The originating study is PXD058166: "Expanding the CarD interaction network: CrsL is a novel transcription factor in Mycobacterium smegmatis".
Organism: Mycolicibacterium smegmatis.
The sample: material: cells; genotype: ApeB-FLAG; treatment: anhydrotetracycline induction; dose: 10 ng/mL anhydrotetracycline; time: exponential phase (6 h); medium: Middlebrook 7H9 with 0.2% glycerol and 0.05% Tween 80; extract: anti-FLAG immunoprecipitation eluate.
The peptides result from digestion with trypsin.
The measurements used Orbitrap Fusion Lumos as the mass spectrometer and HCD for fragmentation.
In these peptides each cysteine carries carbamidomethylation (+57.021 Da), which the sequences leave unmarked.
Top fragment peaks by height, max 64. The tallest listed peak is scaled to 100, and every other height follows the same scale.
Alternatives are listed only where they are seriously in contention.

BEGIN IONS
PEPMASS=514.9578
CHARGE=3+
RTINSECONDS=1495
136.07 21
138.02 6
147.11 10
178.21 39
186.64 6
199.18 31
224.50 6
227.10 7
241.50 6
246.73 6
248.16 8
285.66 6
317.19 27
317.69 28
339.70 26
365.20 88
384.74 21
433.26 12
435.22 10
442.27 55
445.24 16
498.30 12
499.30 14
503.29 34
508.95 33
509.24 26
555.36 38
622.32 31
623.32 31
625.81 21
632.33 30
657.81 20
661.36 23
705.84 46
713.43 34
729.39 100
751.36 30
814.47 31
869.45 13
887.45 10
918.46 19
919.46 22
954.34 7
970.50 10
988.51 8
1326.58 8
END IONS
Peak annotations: y4 at 503.29, y5 at 632.33, y6 at 729.39, y6²⁺ at 365.20, y8 at 887.45, y9 at 988.51, b4 at 442.27, b5 at 555.36, b7 at 713.43, b8 at 814.47, y8-H2O at 869.45, y8-H2O²⁺ at 435.22, y9-H2O at 970.50, p-H2O³⁺ at 508.95, int. PE at 227.10
Interpretation: RSVVITGTPEQLSR, probability 99%
PTMs: none
Error: -0.6 ppm
Matched intensity: 46%
Backbone bonds with an ion: 7 of 13
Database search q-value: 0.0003
Taxon: Mycolicibacterium smegmatis
Neutral mass: 1541.852 Da